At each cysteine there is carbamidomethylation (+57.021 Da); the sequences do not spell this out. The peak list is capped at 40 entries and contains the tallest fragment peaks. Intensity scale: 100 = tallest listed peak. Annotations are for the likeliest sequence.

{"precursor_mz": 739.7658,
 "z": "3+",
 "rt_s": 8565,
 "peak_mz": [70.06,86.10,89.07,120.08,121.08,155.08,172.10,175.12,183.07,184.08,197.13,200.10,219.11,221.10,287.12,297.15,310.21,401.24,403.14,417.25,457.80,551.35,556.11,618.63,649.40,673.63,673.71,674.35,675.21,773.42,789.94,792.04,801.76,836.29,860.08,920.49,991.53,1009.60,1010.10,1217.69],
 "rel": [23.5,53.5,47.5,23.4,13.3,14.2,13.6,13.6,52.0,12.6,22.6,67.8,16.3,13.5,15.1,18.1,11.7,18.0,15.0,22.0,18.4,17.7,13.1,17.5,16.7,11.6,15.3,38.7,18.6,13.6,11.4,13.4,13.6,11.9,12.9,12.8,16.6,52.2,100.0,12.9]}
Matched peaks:
175.12	y1
417.25	y3
674.35	y5
773.42	y6
920.49	y7
991.53	y8
1217.69	y10
1009.60	y17 2+
200.10	b2
649.40	b12 2+
789.94	y13-NH3 2+
183.07	b2-NH3
197.13	PV internal
551.35	PVLLQ internal
70.06	immonium P
86.10	immonium L/I
120.08	immonium F
1010.10	y17 2+ isotope
Interpretation: AQPVLLQHLLLAFVEQLER (90%)
Mods: none
Calculated mass: 2216.2681 Da
Share of listed intensity explained: 62%
Bond coverage: 8 of 18
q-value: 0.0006

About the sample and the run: Biological source: Morus alba. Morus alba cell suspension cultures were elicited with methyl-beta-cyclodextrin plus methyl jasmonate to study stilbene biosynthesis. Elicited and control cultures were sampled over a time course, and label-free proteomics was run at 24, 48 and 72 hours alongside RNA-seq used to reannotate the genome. Sample conditions: material: suspension culture cells; extract: total protein, phenol extraction, tryptic digest. Digest: trypsin. Fragmentation was carried out by CID, with 6550 iFunnel Q-TOF LC/MS as the instrument.